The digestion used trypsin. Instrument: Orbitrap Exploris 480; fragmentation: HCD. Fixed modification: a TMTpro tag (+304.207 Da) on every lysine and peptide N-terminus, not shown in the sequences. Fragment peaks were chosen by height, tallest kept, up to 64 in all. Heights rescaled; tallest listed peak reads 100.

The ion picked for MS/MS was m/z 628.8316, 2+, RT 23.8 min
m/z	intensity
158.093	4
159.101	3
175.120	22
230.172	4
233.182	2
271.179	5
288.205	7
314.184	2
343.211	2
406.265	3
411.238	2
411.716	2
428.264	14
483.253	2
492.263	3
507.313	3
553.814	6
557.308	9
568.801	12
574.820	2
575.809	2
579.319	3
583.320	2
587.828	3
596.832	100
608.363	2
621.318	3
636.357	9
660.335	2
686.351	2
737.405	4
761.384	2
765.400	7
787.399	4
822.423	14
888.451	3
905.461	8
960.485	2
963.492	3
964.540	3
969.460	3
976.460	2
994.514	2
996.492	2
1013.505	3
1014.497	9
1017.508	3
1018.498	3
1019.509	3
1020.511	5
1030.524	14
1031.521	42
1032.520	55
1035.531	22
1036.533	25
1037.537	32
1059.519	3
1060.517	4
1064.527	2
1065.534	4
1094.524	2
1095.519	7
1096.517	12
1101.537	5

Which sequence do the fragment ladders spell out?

Precursor record: m/z 628.8316 | charge 2+ | neutral mass 1255.649 Da.

Here is the y series, read from the C-terminus and starting from water plus a proton (19.018):
y1 175.120: +156.102 = R
y2 288.205: +113.085 = L/I
y4 492.263: +204.058 = a gap that could be C + T, or G + M(+15.99)
Delta mass, final y ion to intact peptide (MH+): 764.39 = an open gap

b ladder, read from the N-terminal end, beginning with a proton (1.007):
b1 406.265: +405.258 = T with the terminal +304.21
b2 507.313: +101.048 = T
b3 636.357: +129.044 = E
b4 765.400: +129.043 = E
b5 822.423: +57.023 = G
b6 969.460: +147.037 = M(+15.99)
Step from the final b ion to the whole peptide (MH+ - H2O): 269.19 = a gap that could be L/I + R

Peptide: TTEEGM[Oxidation]IR | calculated mass: 1255.640 Da. These steps cannot tell L from I.

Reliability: almost certain
Fragment assignments:
- y1-NH3+, 158.093
- y1+, 175.120
- y2-NH3+, 271.179
- y2+, 288.205
- b1+, 406.265
- y4-CH4SO+, 428.264
- y4+, 492.263
- b2+, 507.313
- y5-CH4SO+, 557.308
- precursor-CH4SO++, 596.832
- a3+, 608.363
- b3+, 636.357
- y6-CH4SO+, 686.351
- a4+, 737.405
- b4+, 765.400
- y7-CH4SO+, 787.399
- b5+, 822.423
- b6-CH4SO+, 905.461
- b6+, 969.460
- b7-H2O+, 1064.527